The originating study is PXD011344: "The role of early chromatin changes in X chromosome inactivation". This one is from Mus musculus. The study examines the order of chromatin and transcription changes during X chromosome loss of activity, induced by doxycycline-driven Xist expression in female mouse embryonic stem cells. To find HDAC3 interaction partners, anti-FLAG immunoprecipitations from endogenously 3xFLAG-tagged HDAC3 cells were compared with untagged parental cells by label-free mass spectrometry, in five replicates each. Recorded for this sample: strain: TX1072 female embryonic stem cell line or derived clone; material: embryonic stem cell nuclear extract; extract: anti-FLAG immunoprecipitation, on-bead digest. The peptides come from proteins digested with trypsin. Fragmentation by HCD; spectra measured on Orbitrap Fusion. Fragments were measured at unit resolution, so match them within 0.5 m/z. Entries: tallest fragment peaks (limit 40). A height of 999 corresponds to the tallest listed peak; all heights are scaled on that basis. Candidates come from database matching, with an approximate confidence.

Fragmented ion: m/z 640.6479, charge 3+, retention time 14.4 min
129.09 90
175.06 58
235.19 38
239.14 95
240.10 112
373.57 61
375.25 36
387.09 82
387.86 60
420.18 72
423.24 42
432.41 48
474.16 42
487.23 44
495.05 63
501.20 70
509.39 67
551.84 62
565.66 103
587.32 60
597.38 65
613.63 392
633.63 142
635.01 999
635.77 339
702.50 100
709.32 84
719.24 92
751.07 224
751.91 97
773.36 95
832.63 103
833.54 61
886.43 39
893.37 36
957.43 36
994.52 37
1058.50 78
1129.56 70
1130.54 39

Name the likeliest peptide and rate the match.
QKYPHHATAIM(ox)GHQER
Posterior probability: 99%
Other candidates: nothing close

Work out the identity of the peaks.
m/z 175.06: y(1)
m/z 773.36: y(6)
m/z 886.43: y(7)
m/z 957.43: y(8)
m/z 1058.50: y(9)
m/z 633.63: y(11)++
m/z 702.50: y(12)++
m/z 751.07: y(13)++
m/z 501.20: y(13)+++
m/z 832.63: y(14)++
m/z 129.09: b(2)++
m/z 420.18: b(3)
m/z 239.14: b(2)-H2O
m/z 240.10: b(2)-NH3
m/z 565.66: y(10)++ or b(10)-H2O++
m/z 635.01: parent-H2O+++

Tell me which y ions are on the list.
y1, y6, y7, y8, y9, y11, y12, y13 and y14.

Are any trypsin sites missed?
Missed after K2; count 1.

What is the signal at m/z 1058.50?
Peak m/z 1058.50 -> y(9): the last 9 residues (TAIMGHQER), charge 1+.